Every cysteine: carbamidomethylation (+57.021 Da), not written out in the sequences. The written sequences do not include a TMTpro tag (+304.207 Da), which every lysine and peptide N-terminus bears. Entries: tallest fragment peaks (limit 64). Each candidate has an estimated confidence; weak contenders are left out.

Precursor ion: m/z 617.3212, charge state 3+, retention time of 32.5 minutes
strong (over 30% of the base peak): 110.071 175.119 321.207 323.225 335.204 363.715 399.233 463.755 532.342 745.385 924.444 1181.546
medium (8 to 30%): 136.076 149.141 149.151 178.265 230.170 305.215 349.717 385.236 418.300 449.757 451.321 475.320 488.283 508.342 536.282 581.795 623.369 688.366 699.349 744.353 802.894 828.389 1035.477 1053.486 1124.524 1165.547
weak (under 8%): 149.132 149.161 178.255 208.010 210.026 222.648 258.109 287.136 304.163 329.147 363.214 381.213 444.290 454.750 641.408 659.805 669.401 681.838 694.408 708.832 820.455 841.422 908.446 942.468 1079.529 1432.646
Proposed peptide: unassigned

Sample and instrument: The sample was obtained from Mus musculus. Recorded for this sample: material: heart. The protein sample was treated with trypsin for digestion. Setup: Orbitrap Fusion Lumos, HCD.